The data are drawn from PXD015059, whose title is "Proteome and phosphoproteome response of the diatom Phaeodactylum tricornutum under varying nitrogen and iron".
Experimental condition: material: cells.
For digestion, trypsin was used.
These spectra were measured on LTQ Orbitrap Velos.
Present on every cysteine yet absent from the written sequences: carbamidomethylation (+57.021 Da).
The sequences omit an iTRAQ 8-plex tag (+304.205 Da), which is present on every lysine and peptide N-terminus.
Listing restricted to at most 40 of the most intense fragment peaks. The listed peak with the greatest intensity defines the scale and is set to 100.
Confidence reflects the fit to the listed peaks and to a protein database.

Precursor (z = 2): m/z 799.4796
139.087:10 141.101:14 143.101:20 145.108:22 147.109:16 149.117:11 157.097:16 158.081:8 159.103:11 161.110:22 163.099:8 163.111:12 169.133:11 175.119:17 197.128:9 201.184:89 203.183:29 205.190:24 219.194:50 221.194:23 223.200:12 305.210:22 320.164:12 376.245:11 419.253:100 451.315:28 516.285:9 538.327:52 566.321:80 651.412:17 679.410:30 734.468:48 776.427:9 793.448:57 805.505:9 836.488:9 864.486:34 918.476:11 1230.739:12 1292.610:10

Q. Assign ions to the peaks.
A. 451.32 y1 +K, 734.47 y4 +PVS, 805.51 y5 +A, 419.25 b1 +N, 566.32 b2 +F, 679.41 b3 +I, 793.45 b4 +N, 864.49 b5 +A, 776.43 b4-NH3, 538.33 a2, 651.41 a3, 836.49 a5, 169.13 internal-PV-CO, 197.13 internal-PV, 305.21 whole tag

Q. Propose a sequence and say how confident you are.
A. NFINAPVSK (confidence 99%)

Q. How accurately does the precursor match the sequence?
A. The m/z should be 799.4797 in theory, so the error is -0.2 ppm.

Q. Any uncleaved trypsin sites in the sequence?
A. The peptide contains none.